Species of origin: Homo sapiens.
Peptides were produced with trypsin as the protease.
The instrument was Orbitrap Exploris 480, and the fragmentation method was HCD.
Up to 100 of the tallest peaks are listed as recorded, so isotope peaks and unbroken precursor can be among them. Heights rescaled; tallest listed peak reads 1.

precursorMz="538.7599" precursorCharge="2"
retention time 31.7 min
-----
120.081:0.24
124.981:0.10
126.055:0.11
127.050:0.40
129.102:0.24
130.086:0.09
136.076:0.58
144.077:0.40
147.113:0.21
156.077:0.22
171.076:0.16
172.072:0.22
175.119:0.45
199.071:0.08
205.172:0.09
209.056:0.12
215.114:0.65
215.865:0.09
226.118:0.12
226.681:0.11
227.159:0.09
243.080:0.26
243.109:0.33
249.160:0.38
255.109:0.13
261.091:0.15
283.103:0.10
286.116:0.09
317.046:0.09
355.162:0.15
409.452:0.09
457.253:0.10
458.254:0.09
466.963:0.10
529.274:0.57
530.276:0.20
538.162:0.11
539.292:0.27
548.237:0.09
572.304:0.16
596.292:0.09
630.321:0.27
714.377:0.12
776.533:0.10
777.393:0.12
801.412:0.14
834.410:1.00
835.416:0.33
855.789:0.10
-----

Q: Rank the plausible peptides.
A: (cam)-NAGFTPQER 85%; or none of these 15%

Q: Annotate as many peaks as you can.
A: Imm-F = 120.081, a1 = 144.077, b1 = 172.072, y1 = 175.119, a2 = 215.114, internal PQ = 226.118, b2 = 243.109, b3-NH3 = 283.103, internal PQE = 355.162, y4 = 529.274, y4 M+1 = 530.276, y5 = 630.321, y6 = 777.393, y7 = 834.410, y7 M+1 = 835.416

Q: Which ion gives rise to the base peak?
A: Assignment for m/z 834.410: y7, i.e. the last 7 residues (GFTPQER), charge 1+.

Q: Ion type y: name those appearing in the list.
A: y1, y4, y5, y6 and y7.

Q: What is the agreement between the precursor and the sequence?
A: A theoretical m/z of 538.7596 puts the error at +0.5 ppm.